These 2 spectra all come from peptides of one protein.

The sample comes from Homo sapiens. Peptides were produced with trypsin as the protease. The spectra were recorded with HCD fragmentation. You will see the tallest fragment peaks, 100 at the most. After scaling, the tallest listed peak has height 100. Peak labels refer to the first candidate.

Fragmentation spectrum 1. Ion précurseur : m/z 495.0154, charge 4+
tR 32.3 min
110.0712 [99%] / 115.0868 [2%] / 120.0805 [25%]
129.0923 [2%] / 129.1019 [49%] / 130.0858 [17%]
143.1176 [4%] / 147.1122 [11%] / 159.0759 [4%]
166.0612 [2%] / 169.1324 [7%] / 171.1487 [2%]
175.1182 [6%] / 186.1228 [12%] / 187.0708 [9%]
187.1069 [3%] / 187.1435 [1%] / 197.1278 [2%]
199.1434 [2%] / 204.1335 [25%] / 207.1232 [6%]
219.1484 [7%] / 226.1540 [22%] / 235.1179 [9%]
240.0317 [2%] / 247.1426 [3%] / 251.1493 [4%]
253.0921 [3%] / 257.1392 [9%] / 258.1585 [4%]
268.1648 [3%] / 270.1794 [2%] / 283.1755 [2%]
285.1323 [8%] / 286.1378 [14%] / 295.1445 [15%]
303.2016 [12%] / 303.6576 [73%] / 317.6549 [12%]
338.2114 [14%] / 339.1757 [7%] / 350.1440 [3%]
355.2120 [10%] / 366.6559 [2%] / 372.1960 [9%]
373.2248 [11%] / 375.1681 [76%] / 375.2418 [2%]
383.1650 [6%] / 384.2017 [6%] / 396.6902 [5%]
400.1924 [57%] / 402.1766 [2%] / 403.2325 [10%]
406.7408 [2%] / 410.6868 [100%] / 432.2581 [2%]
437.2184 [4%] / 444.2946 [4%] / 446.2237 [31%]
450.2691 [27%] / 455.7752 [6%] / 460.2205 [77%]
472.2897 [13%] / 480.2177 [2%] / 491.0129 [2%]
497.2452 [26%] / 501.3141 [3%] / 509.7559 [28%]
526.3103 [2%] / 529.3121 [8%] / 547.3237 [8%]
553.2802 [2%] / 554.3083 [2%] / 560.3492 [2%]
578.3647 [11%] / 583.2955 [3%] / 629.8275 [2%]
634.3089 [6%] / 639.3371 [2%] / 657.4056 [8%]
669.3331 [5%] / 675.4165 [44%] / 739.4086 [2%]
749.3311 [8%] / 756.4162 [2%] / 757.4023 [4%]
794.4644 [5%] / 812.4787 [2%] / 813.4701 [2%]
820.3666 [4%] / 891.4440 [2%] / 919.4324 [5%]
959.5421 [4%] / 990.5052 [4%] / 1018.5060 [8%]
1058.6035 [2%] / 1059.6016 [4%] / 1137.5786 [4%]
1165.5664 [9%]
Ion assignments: 410.6868 (b7++), 110.0712 (imm. H), 460.2205 (b8++), 375.1681 (b6++), 400.1924 (b3), 129.1019 (y1-H2O), 675.4165 (y6), 509.7559 (b9++), 450.2691 (y4), 497.2452 (b4), 204.1335 (y2), 120.0805 (imm. F), 226.1540 (PK internal), 130.0858 (y1-NH3), 286.1378 (DAV internal), 338.2114 (y6++), 472.2897 (PKFV internal), 186.1228 (y2-H2O), 303.2016 (y3), 317.6549 (b5++), 373.2248 (PKF internal), 578.3647 (y5), 147.1122 (y1), 235.1179 (PH internal), 1165.5664 (b10), 257.1392 (FH-CO internal), 372.1960 (a3), 187.0708 (DA internal), 1018.5060 (b9), 749.3311 (b6), 285.1323 (FH internal), 529.3121 (PKFVG internal), 219.1484 (VF-CO internal), 634.3089 (b5), 384.2017 (VFH internal), 207.1232 (PH-CO internal), 383.1650 (b3-NH3), 919.4324 (b8), 959.5421 (y8), 820.3666 (b7), 1137.5786 (a10), 990.5052 (a9), 159.0759 (DA-CO internal), 258.1585 (a2), 187.1069 (y2-NH3), 247.1426 (VF internal), 253.0921 (HD internal), 350.1440 (PHD internal), 402.1766 (b7-NH3++), 406.7408 (y7++), 1058.6035 (y9), 891.4440 (a8), 432.2581 (y4-H2O), 270.1794 (AVV internal), 199.1434 (VV internal), 366.6559 (b6-NH3++), 480.2177 (b4-NH3), 812.4787 (y7), 171.1487 (VV-CO internal)
Best candidate: RENPHDAVVFHPKFVGK
Confidence in the match: 99%
Lower-ranked matches: none

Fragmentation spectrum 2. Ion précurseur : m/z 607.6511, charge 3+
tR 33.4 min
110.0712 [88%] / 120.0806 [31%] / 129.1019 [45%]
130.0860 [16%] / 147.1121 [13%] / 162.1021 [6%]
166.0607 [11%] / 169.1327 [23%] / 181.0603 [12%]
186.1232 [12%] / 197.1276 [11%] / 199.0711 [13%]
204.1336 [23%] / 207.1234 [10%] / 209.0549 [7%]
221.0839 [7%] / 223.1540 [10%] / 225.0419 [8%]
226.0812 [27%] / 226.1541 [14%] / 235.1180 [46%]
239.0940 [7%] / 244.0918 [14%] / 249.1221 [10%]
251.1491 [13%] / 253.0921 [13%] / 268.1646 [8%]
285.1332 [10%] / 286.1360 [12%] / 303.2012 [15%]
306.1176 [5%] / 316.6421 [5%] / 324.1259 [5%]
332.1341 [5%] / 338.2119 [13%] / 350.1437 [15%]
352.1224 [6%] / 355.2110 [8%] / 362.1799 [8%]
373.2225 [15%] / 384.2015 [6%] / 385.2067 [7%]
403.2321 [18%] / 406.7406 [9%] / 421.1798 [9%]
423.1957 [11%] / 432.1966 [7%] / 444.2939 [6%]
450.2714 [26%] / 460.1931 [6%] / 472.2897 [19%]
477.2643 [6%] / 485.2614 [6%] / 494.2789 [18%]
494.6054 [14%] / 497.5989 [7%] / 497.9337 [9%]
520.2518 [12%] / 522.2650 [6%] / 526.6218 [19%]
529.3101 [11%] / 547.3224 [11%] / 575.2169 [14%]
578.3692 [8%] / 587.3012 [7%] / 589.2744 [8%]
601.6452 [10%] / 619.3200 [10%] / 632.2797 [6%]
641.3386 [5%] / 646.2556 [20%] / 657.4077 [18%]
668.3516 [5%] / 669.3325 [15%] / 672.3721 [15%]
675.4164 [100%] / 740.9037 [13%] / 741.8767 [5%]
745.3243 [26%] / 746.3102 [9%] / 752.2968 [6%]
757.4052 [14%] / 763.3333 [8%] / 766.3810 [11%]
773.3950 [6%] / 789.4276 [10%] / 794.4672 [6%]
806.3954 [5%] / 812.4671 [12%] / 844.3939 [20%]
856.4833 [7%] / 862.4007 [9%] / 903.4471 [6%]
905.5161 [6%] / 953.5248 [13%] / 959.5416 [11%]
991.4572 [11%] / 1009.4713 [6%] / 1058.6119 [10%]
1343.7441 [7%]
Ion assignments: 675.4164 (y6), 110.0712 (imm. H), 235.1180 (PH internal), 129.1019 (y1-H2O), 120.0806 (imm. F), 226.0812 (b2-H2O), 450.2714 (y4), 745.3243 (b7-H2O), 204.1336 (y2), 646.2556 (b6-H2O), 844.3939 (b8-H2O), 526.6218 (y14+++), 472.2897 (PKFV internal), 130.0860 (y1-NH3), 350.1437 (PHD internal), 373.2225 (PKF internal), 672.3721 (y12++), 303.2012 (y3), 226.1541 (PK internal), 575.2169 (b5-H2O), 244.0918 (b2), 147.1121 (y1), 740.9037 (y13++), 338.2119 (y6++), 253.0921 (HD internal), 520.2518 (PHDAV internal), 186.1232 (y2-H2O), 812.4671 (y7), 286.1360 (DAV internal), 959.5416 (y8), 529.3101 (PKFVG internal), 991.4572 (b9-H2O), 423.1957 (b8-NH3++), 285.1332 (FH internal), 207.1234 (PH-CO internal), 1058.6119 (y9), 789.4276 (y14++), 601.6452 (precursor-H2O+++), 619.3200 (PHDAVV internal), 406.7406 (y7++), 862.4007 (b8), 746.3102 (b7-NH3), 421.1798 (PHDA internal), 763.3333 (b7), 578.3692 (y5), 1343.7441 (y12), 385.2067 (DAVV internal), 460.1931 (b4-H2O), 384.2015 (VFH internal), 1009.4713 (b9), 324.1259 (b6-NH3++)
Best candidate: ENPHDAVVFHPKFVGK
Confidence in the match: 99%
Lower-ranked matches: none

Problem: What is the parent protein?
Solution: Porphobilinogen deaminase (HMBS, P08397).

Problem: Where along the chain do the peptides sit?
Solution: RENPHDAVVFHPKFVGK (116-132), ENPHDAVVFHPKFVGK (117-132).

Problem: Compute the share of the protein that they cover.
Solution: covered=17; length=361 residues; coverage=5%